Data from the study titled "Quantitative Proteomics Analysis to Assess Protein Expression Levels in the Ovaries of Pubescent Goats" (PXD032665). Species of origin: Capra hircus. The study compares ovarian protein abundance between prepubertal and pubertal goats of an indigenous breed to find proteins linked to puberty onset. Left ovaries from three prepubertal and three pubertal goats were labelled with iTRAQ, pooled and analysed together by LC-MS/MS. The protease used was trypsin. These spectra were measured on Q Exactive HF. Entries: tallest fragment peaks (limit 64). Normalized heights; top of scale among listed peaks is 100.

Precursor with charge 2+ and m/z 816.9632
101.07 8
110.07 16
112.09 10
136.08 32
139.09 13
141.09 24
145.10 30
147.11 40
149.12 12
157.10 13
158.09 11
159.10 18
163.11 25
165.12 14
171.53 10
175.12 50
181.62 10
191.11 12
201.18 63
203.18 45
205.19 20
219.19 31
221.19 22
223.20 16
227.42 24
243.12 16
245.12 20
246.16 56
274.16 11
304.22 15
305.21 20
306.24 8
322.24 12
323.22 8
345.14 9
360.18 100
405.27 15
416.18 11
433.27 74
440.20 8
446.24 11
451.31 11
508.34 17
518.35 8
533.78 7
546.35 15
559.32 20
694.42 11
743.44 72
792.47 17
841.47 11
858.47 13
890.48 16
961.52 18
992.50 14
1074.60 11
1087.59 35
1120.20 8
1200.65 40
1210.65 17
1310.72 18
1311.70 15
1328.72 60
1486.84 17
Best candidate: (+304.21)-QITQDALLAEAR
Est. probability: 0.99
PTMs: an iTRAQ 8-plex tag on the N-terminus
Elemental formula: C63[13C]7H121N20[15N]O23
Precursor mass error: -1.9 ppm
Cleavages seen: 9 of 11
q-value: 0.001
Measured neutral mass: 1631.912 Da
Order not fixed by the main ion series: T3-Q4, A9-E10
Assignments:
- immonium Q, 101.07
- immonium R-NH3, 112.09
- y1-NH3, 158.09
- y1, 175.12
- y2, 246.16
- intact tag, 305.21
- internal TQD, 345.14
- a1, 405.27
- internal TQDA, 416.18
- b1, 433.27
- y4, 446.24
- a2, 518.35
- b2, 546.35
- y5, 559.32
- y7, 743.44
- y8, 858.47
- b5, 890.48
- b6, 961.52
- b7, 1074.60
- y10, 1087.59
- y11, 1200.65